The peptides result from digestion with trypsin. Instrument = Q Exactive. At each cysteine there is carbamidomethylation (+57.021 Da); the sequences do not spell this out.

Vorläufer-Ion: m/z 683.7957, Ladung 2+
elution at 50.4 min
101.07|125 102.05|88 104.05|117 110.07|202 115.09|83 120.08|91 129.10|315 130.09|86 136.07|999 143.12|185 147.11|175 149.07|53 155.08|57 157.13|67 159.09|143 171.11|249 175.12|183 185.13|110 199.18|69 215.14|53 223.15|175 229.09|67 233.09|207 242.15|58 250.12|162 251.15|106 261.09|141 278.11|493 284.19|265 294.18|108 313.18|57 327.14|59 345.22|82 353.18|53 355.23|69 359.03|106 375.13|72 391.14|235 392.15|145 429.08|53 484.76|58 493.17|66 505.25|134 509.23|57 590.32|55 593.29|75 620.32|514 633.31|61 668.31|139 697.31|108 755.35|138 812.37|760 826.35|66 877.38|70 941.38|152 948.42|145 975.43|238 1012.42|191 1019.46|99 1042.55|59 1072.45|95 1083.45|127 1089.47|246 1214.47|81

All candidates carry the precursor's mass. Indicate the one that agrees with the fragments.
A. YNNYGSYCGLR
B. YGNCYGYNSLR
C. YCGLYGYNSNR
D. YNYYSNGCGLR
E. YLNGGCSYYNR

A, peptide YNNYGSYCGLR.

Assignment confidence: near certain
Labelled peaks:
  136.07 immonium Y
  812.37 y7+
  278.11 b2+
  171.11 int. GL
  1089.47 y9+
  975.43 y8+
  143.12 int. GL-CO
  175.12 y1+
  250.12 a2+
  392.15 b3+
  261.09 b2-NH3+
  668.31 y5+
  755.35 y6+
  505.25 y4+
  1072.45 y9-NH3+
  345.22 y3+
  375.13 b3-NH3+
  229.09 int. NN